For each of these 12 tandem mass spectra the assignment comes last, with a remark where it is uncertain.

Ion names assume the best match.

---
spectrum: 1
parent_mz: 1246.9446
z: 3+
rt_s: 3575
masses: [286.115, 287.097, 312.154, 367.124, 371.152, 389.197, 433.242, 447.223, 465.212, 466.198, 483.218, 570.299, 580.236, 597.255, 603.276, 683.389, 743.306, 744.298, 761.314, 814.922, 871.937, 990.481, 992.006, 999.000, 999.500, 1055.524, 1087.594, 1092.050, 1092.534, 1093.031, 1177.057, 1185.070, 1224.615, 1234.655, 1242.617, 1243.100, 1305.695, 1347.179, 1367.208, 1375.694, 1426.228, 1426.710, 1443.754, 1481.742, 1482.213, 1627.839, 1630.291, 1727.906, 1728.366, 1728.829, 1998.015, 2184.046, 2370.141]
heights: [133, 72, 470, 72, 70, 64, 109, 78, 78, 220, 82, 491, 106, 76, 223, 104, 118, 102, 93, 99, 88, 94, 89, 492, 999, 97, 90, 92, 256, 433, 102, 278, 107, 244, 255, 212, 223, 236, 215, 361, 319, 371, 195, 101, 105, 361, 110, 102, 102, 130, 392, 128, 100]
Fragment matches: y18^2 999.500; y5 570.299; PVD internal 312.154; y20^2 M+1 1093.031; y18 1998.015; y14 1627.839; y25^2 1375.694; y26^2 1426.228; y20^2 1092.534; y10 1234.655; y24^2 1347.179; PVDYQ internal 603.276; y11 1305.695; b3 286.115; y20 2184.046; b7-NH3 743.306; y4 433.242; b6-NH3 580.236; y6 683.389; y21-NH3^2 1177.057; y27-NH3^2 1481.742; y21 2370.141; y19-NH3^2 1055.524; y18-H2O^2 990.481; y9 1087.594; y15^2 871.937; b5-NH3 465.212; b6 597.255
Proposed peptide: NGNPVDYQTGPIIWGEPGTN[Deamidated]GQHAFYQLIHQGTK, probability 85%
Monoisotopic mass: 3737.7863 Da
Precursor neutral mass: 3737.812 Da
Residues the ladder does not order: N1-N3, P4-D6, Y7-Q8, P11-I13, G15-E16, P17-T19, G21-H23, Y26-L28, Q31-K34

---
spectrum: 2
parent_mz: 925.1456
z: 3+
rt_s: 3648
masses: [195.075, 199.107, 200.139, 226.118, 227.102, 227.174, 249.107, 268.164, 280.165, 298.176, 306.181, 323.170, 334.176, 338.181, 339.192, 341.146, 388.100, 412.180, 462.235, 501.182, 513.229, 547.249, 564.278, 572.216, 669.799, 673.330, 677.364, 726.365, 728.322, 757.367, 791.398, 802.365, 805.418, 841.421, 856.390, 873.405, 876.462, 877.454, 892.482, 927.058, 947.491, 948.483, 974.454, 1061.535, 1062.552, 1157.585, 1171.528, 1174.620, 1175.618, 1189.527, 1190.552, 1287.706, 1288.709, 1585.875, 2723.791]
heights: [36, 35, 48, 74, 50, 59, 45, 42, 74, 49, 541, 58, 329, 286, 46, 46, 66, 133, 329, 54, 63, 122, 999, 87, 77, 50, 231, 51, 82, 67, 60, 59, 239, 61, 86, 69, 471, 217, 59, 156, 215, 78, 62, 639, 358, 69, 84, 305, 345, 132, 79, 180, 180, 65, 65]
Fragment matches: y4 564.278; y9 1061.535; a2 306.181; y7 876.462; y10 M+1 1175.618; b2 334.176; b3 462.235; y10 1174.620; y2 338.181; y6 805.418; y5 677.364; y8 947.491; y11 M+1 1288.709; y11 1287.706; PQDA internal 412.180; b10 1189.527; y4-NH3 547.249; b7-NH3 856.390; b10-H2O 1171.528; QP internal 226.118; PSL-H2O internal 280.165; y10-NH3 1157.585; b7 873.405; PQDAT internal 513.229; b8 974.454; LI internal 227.174; b6 802.365; PE internal 227.102; PSL internal 298.176; PQD internal 341.146; PE-CO internal 199.107
Proposed peptide: [Carbamidomethyl]-LYQPQDATTNPSLILNAAQIPEYR, probability 70%
Precursor neutral mass: 2772.415 Da

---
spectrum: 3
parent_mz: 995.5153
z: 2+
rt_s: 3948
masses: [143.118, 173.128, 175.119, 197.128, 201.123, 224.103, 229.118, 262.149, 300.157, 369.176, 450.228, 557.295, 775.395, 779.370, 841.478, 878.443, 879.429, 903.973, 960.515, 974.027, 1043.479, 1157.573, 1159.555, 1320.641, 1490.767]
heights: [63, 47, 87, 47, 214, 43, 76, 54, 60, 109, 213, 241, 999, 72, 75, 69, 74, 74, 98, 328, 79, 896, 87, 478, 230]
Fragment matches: y7 775.395; y11 1157.573; y12 1320.641; b6 557.295; y14 1490.767; a2 201.123; y4 450.228; b4-H2O 369.176; y1 175.119; b2 229.118; b3 300.157; y2 262.149
Proposed peptide: N[Deamidated]IASLGIYPAVDPLDSTSR, probability 95%
Monoisotopic mass: 1989.0055 Da
Precursor neutral mass: 1989.016 Da
Residues the ladder does not order: N1-I2, S4-L5, P9-D12, P13-D15, S16-T17

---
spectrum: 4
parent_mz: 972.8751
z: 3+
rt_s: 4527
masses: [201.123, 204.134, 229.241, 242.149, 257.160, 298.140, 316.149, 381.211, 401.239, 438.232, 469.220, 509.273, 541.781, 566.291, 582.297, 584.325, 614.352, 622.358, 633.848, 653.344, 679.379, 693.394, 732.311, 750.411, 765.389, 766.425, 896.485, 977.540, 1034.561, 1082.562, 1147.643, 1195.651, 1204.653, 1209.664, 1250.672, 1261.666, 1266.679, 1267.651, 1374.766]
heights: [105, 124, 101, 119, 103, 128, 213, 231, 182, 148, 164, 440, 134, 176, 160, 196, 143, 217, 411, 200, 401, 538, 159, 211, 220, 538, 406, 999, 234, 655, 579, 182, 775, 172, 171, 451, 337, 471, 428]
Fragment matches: y9 977.540; y12 1204.653; b9 1082.562; y11 1147.643; y6 693.394; y4 509.273; y14 1374.766; b11^2 633.848; b8 896.485; y14-NH3^2 679.379; b11 1266.679; y3 381.211; y5 622.358; b3 316.149; b7-H2O 750.411; PGQWIA internal 653.344; b10 1195.651; PGQW internal 469.220; b5 614.352; b9^2 541.781; b3-H2O 298.140; LQ internal 242.149; b2 201.123
Proposed peptide: ISDIK[Carbamidomethyl]PGQWIAIYGLGGLGNLALQYAK, probability 70%
Precursor neutral mass: 2915.603 Da

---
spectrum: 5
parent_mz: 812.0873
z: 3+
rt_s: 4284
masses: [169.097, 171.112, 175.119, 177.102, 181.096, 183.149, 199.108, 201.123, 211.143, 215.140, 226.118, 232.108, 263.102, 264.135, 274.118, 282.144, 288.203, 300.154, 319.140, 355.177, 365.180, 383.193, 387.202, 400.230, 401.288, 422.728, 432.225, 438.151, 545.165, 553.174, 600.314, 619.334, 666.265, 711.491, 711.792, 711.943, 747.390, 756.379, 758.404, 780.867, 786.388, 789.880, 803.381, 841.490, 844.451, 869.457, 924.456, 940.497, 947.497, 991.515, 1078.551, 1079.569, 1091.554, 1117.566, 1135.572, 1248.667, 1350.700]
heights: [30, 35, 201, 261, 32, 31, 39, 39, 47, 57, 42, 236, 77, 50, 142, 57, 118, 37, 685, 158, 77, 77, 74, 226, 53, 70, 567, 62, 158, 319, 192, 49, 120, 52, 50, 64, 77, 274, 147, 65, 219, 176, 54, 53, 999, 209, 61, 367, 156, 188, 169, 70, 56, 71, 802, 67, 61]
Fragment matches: y7 844.451; y10 1135.572; b2 319.140; b3 432.225; a1 177.102; b6 786.388; y1 175.119; b5 600.314; y8 991.515; y9 1078.551; PAW internal 355.177; y2 288.203; y6 747.390; y10-H2O 1117.566; y7^2 422.728; y11 1248.667; TI internal 215.140; PTT-H2O internal 282.144; y5 619.334; LP internal 211.143; PQ internal 226.118; PT internal 199.108; PTT internal 300.154; IG internal 171.112; PT-H2O internal 181.096; LP-CO internal 183.149; PA internal 169.097
Proposed peptide: [Carbamidomethyl]-FNLPAWPTTTIGSFPQTTEIR, probability 75%
Precursor neutral mass: 2433.240 Da

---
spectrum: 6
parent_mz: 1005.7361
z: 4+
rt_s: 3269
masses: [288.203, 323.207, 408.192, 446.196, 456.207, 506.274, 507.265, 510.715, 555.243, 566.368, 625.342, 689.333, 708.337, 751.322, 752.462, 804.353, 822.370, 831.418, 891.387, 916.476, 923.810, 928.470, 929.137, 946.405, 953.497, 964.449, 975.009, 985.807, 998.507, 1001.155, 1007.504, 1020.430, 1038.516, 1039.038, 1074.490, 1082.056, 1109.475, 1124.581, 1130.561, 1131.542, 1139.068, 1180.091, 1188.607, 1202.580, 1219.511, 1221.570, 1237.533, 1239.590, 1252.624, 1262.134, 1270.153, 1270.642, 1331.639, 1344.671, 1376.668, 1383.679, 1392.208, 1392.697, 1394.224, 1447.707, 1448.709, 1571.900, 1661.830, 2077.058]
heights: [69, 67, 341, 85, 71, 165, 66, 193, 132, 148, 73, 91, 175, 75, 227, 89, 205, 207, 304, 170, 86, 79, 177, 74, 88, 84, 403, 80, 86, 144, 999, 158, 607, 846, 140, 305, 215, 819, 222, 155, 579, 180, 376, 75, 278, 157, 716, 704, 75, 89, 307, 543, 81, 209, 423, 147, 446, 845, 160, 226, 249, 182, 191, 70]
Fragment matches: y10 1124.581; b13 1237.533; y11 1239.590; y19^2 1038.516; y21^2 1139.068; y25^2 1392.208; y12 1376.668; y22^2 1188.607; PFY internal 408.192; y23^2 1270.153; y20^2 1082.056; b10-H2O 891.387; b13-H2O 1219.511; y13 M+1 1448.709; y13 1447.707; y21-NH3^2 1130.561; b12 1109.475; y15^2 831.418; b9 822.370; y15 1661.830; y22-NH3^2 1180.091; PFYVNS internal 708.337; y17^2 916.476; b11-H2O 1020.430; y25-NH3^2 1383.679; b9-H2O 804.353; y25^3 928.470; b8 751.322; y5 625.342; y2 288.203
Proposed peptide: YPTAGSSSASEAQPFYVNSPFGLTLAHN[Deamidated]GNLTNAHELR, probability 90%
Monoisotopic mass: 4018.9086 Da
Precursor neutral mass: 4018.915 Da
Residues the ladder does not order: Y1-S8, S10-A12, P14-F15, P20-F21, G22-L23, T24-L25, G29-N33, A34-E36, L37-R38

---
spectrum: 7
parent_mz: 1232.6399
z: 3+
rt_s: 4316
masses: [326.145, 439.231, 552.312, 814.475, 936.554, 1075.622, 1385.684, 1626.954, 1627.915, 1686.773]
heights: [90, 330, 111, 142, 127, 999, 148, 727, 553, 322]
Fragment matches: y10 1075.622; y15 1627.915; b16 1686.773; b13 1385.684
Proposed peptide: YFNPVGAHESGLIGEDPNGIPNN[Deamidated]LLPYISQVAIGK selected as M+1, probability 20%; else YFNPVGAHESGLIGEDPNGIPN[Deamidated]NLLPYISQVAIGK selected as M+1, probability 20%; else YFNPVGAHESGLIGEDPNGIPNNLLPYISQVAIGK selected as M+2, probability 15%
Either deamidation, or the instrument picked a heavier isotope.
Precursor neutral mass: 3694.898 Da (M+1 peak)

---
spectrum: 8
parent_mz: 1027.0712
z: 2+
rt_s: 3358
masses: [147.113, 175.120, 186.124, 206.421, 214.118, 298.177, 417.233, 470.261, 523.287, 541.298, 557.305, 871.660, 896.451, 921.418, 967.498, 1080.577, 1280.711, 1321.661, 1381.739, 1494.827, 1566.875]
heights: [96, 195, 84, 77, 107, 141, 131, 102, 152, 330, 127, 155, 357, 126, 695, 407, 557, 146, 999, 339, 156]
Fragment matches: y13 1381.739; y9 967.498; y12 1280.711; y10 1080.577; y8 896.451; y14 1494.827; b6-H2O 541.298; y1 175.120; b3-H2O 298.177; b4 417.233; b5-H2O 470.261
Proposed peptide: TTLTAAITTVLAK[Carbamidomethyl]TYGGSAR, probability 35%
Precursor neutral mass: 2052.128 Da

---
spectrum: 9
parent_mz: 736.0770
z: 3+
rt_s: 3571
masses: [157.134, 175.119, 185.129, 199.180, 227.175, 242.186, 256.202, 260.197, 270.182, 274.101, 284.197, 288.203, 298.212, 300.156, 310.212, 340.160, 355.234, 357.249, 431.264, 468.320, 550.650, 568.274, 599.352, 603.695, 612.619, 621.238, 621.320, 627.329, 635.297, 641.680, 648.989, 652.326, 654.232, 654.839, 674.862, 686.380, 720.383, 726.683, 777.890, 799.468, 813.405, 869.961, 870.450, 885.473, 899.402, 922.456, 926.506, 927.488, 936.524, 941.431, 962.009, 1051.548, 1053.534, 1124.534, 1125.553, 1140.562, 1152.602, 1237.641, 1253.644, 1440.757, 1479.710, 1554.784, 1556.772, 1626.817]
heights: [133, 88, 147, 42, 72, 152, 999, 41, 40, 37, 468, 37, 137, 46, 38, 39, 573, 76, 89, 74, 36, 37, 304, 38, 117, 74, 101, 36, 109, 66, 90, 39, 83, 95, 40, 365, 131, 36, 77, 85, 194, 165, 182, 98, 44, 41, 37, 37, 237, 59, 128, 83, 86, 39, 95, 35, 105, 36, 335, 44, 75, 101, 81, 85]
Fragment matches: a2 256.202; b3 355.234; b2 284.197; y7 686.380; y12 1253.644; y6 599.352; y9 936.524; y16^2 813.405; y17^2 869.961; y2-H2O 242.186; LA internal 185.129; LAI internal 298.212; LA-CO internal 157.134; y14^2 720.383; y19^2 962.009; y11 1152.602; y15 1554.784; y4 431.264; y8 799.468; y10 1051.548; y15^2 777.890; b4 468.320; IL internal 227.175; y19^3 641.680; LAD internal 300.156; IL-CO internal 199.180; y2 260.197; PAGN internal 340.160; ADS internal 274.101; y18^2 926.506; y12^2 627.329
Proposed peptide: [Carbamidomethyl]-ILAILADSVTTDHISPAGNIK, probability 65%
Precursor neutral mass: 2205.209 Da

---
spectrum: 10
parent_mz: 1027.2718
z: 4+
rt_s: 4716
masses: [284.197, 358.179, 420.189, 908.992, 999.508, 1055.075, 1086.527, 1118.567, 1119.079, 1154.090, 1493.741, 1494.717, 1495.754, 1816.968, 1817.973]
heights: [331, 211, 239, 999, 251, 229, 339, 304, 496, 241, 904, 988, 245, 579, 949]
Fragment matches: no assignments
Proposed peptide: unidentified
Precursor neutral mass: 4105.058 Da

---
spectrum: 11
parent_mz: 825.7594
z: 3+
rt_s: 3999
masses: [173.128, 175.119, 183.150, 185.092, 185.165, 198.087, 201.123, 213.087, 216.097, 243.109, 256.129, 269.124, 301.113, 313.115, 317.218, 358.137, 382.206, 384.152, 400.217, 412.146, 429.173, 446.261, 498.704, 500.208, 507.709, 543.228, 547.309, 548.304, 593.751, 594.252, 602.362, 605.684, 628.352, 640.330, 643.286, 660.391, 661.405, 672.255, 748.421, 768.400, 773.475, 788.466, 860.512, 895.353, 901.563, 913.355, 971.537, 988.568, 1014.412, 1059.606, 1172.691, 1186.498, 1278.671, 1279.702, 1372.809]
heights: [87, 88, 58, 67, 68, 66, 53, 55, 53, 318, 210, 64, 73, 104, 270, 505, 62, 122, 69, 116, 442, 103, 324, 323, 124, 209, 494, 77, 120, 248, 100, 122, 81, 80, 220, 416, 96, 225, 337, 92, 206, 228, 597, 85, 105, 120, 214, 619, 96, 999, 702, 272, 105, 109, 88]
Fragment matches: y10 1059.606; y11 1172.691; y9 988.568; y8 860.512; b3 358.137; y5 547.309; b4 429.173; y6 660.391; b5 500.208; b2 243.109; b13-H2O 1186.498; y3 317.218; b7 672.255; y9-NH3 971.537; y7 773.475; b10-H2O 913.355; b4-NH3 412.146; y4 446.261; b11-H2O 1014.412; y13 1372.809; TV-CO internal 173.128; NDA internal 301.113; LAQS internal 400.217; QS-H2O internal 198.087; QS internal 216.097; TV internal 201.123
Proposed peptide: [Carbamidomethyl]-ANDAAGDGTTTATVLAQSIITEGLK, probability 75%
Precursor neutral mass: 2474.256 Da

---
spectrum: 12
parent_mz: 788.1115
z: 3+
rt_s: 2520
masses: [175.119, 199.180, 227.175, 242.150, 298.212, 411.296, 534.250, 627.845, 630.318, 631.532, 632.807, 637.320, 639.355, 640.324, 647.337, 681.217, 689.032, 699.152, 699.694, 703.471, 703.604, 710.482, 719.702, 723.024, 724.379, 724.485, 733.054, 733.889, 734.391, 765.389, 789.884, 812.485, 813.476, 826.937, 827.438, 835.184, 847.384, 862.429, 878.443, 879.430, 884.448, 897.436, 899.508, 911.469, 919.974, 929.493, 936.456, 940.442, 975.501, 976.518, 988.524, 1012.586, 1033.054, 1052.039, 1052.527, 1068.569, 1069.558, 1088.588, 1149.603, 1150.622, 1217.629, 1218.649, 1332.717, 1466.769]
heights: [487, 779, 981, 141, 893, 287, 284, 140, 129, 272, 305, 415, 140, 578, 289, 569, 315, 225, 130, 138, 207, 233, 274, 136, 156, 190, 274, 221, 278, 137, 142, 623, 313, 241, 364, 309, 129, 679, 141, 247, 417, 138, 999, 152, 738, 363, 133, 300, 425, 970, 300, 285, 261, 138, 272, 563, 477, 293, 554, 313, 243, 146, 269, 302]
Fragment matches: y8 899.508; b2 227.175; y18^2 976.518; b3 298.212; a2 199.180; y17^2 919.974; y7 812.485; y20^2 1068.569; y1 175.119; y16^2 884.448; y15^2 M+1 827.438; y13 1466.769; b4 411.296; y9 1012.586; y13^2 M+1 734.391; b13-H2O 1332.717; y19^2 1033.054; y15^2 826.937; y13^2 733.889; y17-NH3^2 911.469
Proposed peptide: ILAILADSVTTDHISPAGNIK[Carbamidomethyl]R, probability 65%
Precursor neutral mass: 2361.313 Da

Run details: Protease for the digest: trypsin. Instrument and fragmentation method: Q Exactive HF, HCD.